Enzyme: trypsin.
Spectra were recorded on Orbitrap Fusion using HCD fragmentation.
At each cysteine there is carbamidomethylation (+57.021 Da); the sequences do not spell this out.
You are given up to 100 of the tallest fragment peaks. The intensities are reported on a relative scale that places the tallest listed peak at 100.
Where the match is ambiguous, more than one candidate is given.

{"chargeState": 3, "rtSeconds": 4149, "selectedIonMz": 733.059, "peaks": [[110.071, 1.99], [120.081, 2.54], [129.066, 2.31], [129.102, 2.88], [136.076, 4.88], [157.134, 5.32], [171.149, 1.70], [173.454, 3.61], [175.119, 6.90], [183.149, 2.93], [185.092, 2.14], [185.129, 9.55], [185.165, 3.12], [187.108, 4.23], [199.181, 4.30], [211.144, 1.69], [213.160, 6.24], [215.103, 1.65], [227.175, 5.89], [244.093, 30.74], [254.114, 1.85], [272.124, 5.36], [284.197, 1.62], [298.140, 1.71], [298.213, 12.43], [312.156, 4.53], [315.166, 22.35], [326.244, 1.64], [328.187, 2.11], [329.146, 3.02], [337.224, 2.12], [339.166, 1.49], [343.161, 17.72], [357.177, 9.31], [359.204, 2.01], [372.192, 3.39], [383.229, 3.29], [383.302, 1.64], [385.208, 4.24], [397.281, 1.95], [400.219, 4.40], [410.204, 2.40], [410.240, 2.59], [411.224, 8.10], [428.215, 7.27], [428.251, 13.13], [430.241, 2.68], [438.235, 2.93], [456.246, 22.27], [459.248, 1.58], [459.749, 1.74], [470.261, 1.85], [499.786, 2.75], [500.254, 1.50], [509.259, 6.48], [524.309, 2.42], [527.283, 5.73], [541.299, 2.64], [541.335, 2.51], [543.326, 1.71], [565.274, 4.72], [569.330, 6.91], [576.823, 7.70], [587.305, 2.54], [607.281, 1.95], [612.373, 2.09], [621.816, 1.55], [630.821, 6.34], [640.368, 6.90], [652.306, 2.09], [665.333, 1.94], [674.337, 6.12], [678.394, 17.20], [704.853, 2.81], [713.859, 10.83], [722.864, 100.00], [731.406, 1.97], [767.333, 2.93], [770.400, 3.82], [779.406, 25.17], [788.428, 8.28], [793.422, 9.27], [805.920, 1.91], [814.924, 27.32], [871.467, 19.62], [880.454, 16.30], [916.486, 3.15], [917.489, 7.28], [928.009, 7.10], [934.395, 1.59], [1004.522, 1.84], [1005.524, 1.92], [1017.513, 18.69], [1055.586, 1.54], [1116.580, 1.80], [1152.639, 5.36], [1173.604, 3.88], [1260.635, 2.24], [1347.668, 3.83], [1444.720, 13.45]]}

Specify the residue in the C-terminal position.
Arginine, i.e. R.

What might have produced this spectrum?
AGDVLIALPSSGVHSN(deam)GFSLVR, secure

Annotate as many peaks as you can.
{"110.07": "immonium H", "120.08": "immonium F", "129.07": "b_2", "157.13": "IA-28 internal", "175.12": "y_1", "183.15": "LP-28 internal", "185.09": "PS internal", "185.13": "IA internal", "185.17": "VL-28 internal", "187.11": "DV-28 internal", "199.18": "LI-28 internal", "211.14": "LP internal", "213.16": "VL internal", "215.10": "DV internal", "227.18": "LI internal", "244.09": "b_3", "272.12": "GDV internal", "298.21": "LIA internal", "315.17": "a_4", "326.24": "VLI internal", "328.19": "DVL internal", "329.15": "PSSG internal", "343.16": "b_4", "385.21": "GDVL internal", "397.28": "VLIA internal", "428.22": "PSSGV internal", "428.25": "a_5", "438.24": "b_5-18", "456.25": "b_5", "500.25": "y_9-18^2", "509.26": "y_9^2", "541.34": "a_6", "565.27": "PSSGVH internal", "569.33": "b_6", "587.31": "y_11^2", "612.37": "a_7", "621.82": "y_12-18^2", "630.82": "y_12^2", "640.37": "b_7", "665.33": "y_13-18^2", "674.34": "y_13^2", "678.39": "y_6", "713.86": "y_14-18^2", "722.86": "y_14^2", "770.40": "y_15-18^2", "779.41": "y_15^2", "793.42": "y_7", "805.92": "y_16-18^2", "814.92": "y_16^2", "871.47": "y_17^2", "880.45": "y_8", "928.01": "y_18^2", "1017.51": "y_9", "1116.58": "y_10", "1173.60": "y_11", "1260.64": "y_12", "1347.67": "y_13", "1444.72": "y_14"}